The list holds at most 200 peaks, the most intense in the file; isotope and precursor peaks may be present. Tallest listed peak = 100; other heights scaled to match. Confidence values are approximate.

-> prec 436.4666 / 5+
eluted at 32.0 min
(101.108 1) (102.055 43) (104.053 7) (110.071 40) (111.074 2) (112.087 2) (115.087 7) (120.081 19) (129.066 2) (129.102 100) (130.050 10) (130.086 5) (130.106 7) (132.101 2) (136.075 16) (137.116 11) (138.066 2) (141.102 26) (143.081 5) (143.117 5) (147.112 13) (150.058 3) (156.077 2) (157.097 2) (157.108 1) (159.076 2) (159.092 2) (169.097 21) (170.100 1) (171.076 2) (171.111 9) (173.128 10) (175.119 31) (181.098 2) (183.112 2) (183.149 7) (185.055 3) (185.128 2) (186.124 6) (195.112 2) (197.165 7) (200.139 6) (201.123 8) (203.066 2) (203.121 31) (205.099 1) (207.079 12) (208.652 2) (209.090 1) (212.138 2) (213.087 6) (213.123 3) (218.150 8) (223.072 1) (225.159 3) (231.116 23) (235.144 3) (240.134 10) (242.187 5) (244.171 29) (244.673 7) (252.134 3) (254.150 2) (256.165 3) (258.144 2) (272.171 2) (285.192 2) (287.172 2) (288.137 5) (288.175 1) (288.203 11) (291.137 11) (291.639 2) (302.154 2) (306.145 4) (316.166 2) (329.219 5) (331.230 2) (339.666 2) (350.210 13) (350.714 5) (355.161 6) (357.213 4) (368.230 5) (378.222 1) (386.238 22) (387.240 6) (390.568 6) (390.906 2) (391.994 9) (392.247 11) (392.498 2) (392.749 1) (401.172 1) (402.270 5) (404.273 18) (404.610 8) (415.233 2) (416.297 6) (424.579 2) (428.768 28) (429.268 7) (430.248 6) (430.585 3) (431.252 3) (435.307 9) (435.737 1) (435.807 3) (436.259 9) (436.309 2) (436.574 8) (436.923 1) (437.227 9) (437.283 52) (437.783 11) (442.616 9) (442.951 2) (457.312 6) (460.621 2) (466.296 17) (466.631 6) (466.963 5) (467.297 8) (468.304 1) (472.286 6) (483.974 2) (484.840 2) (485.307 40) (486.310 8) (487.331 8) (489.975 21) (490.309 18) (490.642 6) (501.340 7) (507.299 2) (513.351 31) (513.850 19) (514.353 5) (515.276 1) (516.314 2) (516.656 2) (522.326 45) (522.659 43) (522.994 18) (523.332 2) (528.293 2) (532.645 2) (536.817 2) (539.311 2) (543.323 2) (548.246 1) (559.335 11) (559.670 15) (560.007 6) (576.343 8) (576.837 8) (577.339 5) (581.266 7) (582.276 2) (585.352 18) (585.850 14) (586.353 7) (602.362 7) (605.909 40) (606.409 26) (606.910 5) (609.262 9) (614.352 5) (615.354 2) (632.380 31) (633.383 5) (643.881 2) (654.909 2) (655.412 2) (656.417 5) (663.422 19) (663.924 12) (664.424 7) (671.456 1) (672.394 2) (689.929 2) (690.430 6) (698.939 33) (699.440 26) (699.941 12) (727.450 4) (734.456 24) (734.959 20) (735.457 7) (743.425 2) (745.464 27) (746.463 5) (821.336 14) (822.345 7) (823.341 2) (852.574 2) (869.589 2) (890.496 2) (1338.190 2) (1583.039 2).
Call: KTVGVEPAADGKGVVVVIKRR - near certain
Modified residues: none | Chemical formula: C96H172N30O27 | Theoretical neutral mass: 2177.3008 Da | Protein: Large ribosomal subunit protein eL28 (RPL28, P46779) | Protein positions: 47-67 | Measured neutral mass: 2177.297 Da | Residues the ladder does not order: K1-V3, G11-K12, V14-R20
Interpreted peaks:
a1: 101.108
E immonium: 102.055
R-NH3 immonium: 112.087
y1-H2O: 157.108
y1: 175.119
b2-H2O: 212.138
b2-NH3: 213.123
PAA internal: 240.134
VGV internal: 256.165
TVG internal: 258.144
KGV internal: 285.192
b3: 329.219
PAAD internal: 355.161
TVGV internal: 357.213
b4-H2O: 368.230
b4: 386.238
b4 M+1: 387.240
y11+++: 404.273
y11+++ M+1: 404.610
y12+++: 442.616
y12+++ M+1: 442.951
a5: 457.312
y13+++: 466.296
y13+++ M+1: 466.631
y13+++ M+2: 466.963
y8++: 484.840
b5: 485.307
b5 M+1: 486.310
y14+++: 489.975
y14+++ M+1: 490.309
y14+++ M+2: 490.642
y9++: 513.351
y9++ M+1: 513.850
y9++ M+2: 514.353
y15+++: 522.326
y15+++ M+1: 522.659
y15+++ M+2: 522.994
y15+++ M+3: 523.332
a6: 586.353
y11++: 605.909
y11++ M+1: 606.409
y11++ M+2: 606.910
b6: 614.352
b6 M+1: 615.354
y12-NH3++: 654.909
y12-NH3++ M+1: 655.412
y12++: 663.422
y12++ M+1: 663.924
y12++ M+2: 664.424
y13-H2O++: 689.929
y13-NH3++: 690.430
y13++: 698.939
y13++ M+1: 699.440
y13++ M+2: 699.941
y14++: 734.456
y14++ M+1: 734.959
y14++ M+2: 735.457
y7-NH3: 852.574
Probably co-isolated: KLMVALAK (2+), giving y1 147.112, y2 218.150, b2 242.187, y4 402.270, y5 501.340, y6 632.380, b6 656.417, b7 727.450, y7 745.464

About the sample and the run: The material is from Homo sapiens. Conditions of this sample: material: cell lysate; method: SILAC, Q Exactive; silac pair: MCF-10A vs MCF-7. Protease used: trypsin. Fragmented by HCD.